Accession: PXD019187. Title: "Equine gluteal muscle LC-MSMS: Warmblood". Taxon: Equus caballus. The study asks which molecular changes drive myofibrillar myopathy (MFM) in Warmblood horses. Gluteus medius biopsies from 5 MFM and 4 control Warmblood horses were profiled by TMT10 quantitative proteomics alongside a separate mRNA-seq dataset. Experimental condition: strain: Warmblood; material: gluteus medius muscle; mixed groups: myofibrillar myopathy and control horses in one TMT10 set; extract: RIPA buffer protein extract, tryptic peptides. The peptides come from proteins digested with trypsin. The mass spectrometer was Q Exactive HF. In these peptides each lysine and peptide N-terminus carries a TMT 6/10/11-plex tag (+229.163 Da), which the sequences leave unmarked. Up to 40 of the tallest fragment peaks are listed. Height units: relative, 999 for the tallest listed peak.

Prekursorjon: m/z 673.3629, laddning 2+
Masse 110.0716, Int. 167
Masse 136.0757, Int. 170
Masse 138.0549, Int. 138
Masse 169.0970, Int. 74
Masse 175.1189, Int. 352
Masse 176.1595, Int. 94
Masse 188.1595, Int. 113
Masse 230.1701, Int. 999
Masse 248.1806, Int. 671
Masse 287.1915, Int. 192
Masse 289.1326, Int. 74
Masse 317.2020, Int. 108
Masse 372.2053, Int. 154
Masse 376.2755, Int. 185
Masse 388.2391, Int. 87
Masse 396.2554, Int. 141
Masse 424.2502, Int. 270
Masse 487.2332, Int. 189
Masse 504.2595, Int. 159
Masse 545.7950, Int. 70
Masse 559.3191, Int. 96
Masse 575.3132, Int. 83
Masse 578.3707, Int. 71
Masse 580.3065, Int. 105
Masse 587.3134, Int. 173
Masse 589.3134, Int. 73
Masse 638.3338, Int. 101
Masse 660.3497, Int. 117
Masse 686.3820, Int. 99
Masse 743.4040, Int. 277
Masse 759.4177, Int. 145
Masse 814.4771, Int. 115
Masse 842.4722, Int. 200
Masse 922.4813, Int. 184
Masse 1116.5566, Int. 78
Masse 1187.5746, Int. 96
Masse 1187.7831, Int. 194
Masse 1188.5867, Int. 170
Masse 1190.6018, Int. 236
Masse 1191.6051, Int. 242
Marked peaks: 110.0716 [immonium H] | 136.0757 [immonium Y] | 175.1189 [y1] | 230.1701 [intact tag] | 287.1915 [b1] | 289.1326 [y2-NH3] | 372.2053 [b5 2+] | 396.2554 [a2] | 424.2502 [b2] | 487.2332 [y4-NH3] | 504.2595 [y4] | 559.3191 [a3] | 587.3134 [b3] | 660.3497 [y6] | 686.3820 [b4] | 743.4040 [b5] | 759.4177 [y7] | 814.4771 [a6] | 842.4722 [b6] | 922.4813 [y8]
Putative peptide: GHYVGVPTMR (0.99)
Monoisotopic mass: 1344.7175 Da
Explained intensity: 59%
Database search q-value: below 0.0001
Protein: Nebulin (NEB, F6U1P4)
Location: 5469-5478
Observed mass: 1344.711 Da
Order not fixed by the main ion series: P7-M9